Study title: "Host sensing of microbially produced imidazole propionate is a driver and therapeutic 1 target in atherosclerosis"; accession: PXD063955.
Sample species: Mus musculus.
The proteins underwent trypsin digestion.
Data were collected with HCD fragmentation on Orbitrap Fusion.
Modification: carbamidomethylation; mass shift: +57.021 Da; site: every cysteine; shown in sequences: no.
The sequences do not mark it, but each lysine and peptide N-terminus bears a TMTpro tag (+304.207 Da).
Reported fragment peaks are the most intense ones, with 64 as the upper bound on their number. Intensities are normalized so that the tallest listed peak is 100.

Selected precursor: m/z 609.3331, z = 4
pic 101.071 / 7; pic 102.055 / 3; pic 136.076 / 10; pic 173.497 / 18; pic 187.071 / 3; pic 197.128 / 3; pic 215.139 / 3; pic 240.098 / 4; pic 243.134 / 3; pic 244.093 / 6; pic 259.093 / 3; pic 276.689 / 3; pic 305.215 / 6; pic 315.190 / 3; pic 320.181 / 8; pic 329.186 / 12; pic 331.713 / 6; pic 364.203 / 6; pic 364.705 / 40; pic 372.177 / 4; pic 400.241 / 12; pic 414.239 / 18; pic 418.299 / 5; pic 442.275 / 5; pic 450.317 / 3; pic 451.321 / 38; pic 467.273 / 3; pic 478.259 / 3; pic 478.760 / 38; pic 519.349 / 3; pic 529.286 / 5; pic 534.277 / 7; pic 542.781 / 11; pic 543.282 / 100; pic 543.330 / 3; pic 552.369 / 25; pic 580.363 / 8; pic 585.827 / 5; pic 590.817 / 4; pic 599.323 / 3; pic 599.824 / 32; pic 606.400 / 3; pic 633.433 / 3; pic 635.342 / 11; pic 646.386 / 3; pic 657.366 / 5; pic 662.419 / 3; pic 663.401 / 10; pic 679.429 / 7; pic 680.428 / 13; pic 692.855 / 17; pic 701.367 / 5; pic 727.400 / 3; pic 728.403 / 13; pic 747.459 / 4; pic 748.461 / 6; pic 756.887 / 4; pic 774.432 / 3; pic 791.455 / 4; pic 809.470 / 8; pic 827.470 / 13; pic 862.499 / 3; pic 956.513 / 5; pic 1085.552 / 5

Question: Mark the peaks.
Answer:
  543.282 b7++
  364.705 b4++
  451.321 y1
  478.760 b6++
  599.824 b8++
  552.369 y2
  414.239 b5++
  692.855 b10++
  827.470 b5
  680.428 y3
  728.403 b4
  329.186 b3++
  635.342 b9++
  663.401 y3-NH3
  809.470 y4
  320.181 b3-H2O++
  534.277 b7-H2O++
  101.071 imm(Q)
  244.093 internal DQ
  331.713 y3-H2O++
  305.215 intact tag
  657.366 b3
  442.275 b1
  956.513 b6
  1085.552 b7
  791.455 y4-H2O
  756.887 b11++
  590.817 b8-H2O++
  372.177 internal EEL
  187.071 internal AD
  102.055 imm(E)
  662.419 y3-H2O
  215.139 internal EL-CO
  259.093 internal EE
  243.134 internal EL
  276.689 y2++

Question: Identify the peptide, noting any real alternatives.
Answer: HSQAVEELADQLEQTK 0.99

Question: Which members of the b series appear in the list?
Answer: b1, b3, b4, b5, b6, b7, b8, b9, b10 and b11.

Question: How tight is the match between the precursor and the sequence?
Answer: Calc. m/z 609.3322, error +1.5 ppm.